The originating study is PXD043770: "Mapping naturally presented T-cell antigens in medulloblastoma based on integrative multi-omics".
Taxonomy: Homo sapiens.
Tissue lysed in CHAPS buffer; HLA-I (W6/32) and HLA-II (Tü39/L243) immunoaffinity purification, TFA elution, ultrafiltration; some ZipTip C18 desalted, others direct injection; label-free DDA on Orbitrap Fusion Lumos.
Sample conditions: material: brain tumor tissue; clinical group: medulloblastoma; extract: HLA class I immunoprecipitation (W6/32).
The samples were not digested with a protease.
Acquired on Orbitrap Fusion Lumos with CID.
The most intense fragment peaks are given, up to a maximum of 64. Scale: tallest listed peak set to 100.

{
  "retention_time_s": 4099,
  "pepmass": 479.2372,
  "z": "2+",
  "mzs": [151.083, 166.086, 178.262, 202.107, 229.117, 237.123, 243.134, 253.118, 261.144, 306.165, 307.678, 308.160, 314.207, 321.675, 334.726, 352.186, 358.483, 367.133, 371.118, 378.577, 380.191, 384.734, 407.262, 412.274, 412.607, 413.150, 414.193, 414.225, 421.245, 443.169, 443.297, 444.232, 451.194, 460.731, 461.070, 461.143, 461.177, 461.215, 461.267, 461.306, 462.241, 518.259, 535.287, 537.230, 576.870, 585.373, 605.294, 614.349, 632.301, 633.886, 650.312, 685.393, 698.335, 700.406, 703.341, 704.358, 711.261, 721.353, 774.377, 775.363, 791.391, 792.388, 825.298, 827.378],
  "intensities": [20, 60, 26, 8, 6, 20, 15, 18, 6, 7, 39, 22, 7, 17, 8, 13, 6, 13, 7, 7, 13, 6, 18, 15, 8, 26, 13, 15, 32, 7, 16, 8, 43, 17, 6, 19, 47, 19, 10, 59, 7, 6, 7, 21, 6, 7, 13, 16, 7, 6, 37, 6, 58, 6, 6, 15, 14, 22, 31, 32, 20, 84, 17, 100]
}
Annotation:
* 792.388 = b8
* 166.086 = y1
* 650.312 = b6
* 775.363 = b8-NH3
* 421.245 = y4
* 774.377 = b8-H2O
* 308.160 = y3
* 721.353 = b7
* 537.230 = b5
* 237.123 = y2
* 632.301 = b6-H2O
* 535.287 = y5
* 703.341 = b7-H2O
* 518.259 = y5-NH3
Candidate sequences:
1. SYTANLAAF: 0.99
Mods: none | Chemical formula: C44H64N10O14 | Monoisotopic mass: 956.4603 Da | Precursor error: -0.5 ppm | Bonds covered: 5 of 8 | Stretches of unproven order: S1-A4
Probably co-isolated: LYGPSSVSF, 2+, precursor 478.74. Ions: y2 253.118, y3 352.186, b6 605.294, b7 704.358, b8 791.391